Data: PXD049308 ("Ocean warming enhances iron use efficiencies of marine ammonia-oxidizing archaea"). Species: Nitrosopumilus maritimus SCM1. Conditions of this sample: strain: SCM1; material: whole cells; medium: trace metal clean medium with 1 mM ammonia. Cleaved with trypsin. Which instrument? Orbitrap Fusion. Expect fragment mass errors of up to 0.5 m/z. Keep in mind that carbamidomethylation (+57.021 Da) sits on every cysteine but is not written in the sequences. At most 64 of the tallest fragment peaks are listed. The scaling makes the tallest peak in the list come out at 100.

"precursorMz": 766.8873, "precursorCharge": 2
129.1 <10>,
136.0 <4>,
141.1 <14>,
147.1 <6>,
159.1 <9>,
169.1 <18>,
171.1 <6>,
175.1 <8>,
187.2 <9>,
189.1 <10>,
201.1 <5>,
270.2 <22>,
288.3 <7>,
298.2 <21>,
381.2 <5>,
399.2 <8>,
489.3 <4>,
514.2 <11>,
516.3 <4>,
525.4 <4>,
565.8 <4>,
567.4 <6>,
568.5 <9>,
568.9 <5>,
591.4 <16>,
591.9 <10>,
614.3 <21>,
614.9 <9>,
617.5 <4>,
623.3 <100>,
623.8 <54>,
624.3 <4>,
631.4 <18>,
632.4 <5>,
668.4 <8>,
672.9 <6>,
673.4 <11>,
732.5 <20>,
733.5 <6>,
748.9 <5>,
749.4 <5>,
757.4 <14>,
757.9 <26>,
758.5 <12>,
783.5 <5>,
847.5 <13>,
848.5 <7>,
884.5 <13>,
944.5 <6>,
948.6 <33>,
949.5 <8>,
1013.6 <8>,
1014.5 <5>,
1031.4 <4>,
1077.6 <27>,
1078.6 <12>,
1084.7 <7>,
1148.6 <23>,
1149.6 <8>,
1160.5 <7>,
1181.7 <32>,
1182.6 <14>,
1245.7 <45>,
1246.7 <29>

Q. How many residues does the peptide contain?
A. 14 residues long.

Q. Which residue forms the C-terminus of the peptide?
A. R, that is, arginine.

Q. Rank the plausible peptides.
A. TSVPAETDTPM[Oxidation]VLR (firm, 99%)

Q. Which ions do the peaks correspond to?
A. 175.1 -> y1, 631.4 -> y5, 732.5 -> y6, 847.5 -> y7, 948.6 -> y8, 1077.6 -> y9, 1148.6 -> y10, 1245.7 -> y11, 623.3 -> y11 2+, 672.9 -> y12 2+, 189.1 -> b2, 516.3 -> y4-H2O, 565.8 -> y10-H2O 2+, 171.1 -> b2-H2O, 270.2 -> b3-H2O, 567.4 -> b6-H2O, 668.4 -> b7-H2O, 783.5 -> b8-H2O, 884.5 -> b9-H2O, 614.3 -> y5-NH3 or y11-H2O 2+, 757.9 -> p-H2O 2+, 632.4 -> y5 isotope, 733.5 -> y6 isotope, 848.5 -> y7 isotope, 949.5 -> y8 isotope, 1078.6 -> y9 isotope, 1149.6 -> y10 isotope, 1246.7 -> y11 isotope